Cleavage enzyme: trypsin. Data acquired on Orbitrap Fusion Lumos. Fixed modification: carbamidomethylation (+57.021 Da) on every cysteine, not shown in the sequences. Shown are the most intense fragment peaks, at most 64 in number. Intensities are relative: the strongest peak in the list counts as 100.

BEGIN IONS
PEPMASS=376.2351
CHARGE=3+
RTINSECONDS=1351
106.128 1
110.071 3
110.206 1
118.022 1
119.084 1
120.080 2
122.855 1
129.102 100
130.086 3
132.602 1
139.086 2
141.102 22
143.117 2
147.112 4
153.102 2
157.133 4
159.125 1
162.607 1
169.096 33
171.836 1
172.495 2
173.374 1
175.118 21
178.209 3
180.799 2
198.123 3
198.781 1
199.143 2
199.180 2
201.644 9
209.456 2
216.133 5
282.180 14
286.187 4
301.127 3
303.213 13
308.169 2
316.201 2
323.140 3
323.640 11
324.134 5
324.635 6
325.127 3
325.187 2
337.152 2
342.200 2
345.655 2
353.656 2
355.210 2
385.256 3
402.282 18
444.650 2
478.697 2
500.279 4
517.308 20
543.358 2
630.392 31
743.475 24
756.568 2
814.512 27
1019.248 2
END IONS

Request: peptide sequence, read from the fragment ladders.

Neutral precursor mass: 1125.683 Da, from m/z 376.2351 at charge 3+.

y series read C-terminus first; origin at water plus a proton (19.018):
y1 175.118: +156.100 = R
y2 303.213: +128.095 = K
y3 402.282: +99.069 = V
y4 517.308: +115.026 = D
y5 630.392: +113.084 = L/I
y6 743.475: +113.083 = L/I
y7 814.512: +71.037 = A
The last y ion falls 312.18 short of MH+, which corresponds to a gap that this step does not resolve

Together the steps give [312.18]ALLDVKR, with each open stretch written as its mass. Any L could be I.

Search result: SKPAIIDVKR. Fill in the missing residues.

312.18 Da is SKP, whose residues add up to 312.180.
Whole peptide: calculated 1125.687 Da, measured 1125.683.

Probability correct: 98%
Interpreted peaks: {"175.118": "y1", "198.123": "b2-H2O", "201.644": "y3++", "216.133": "b2", "282.180": "int. PAI", "286.187": "y2-NH3", "303.213": "y2", "342.200": "int. IID", "385.256": "y3-NH3", "402.282": "y3", "500.279": "y4-NH3", "517.308": "y4", "630.392": "y5", "743.475": "y6", "814.512": "y7"}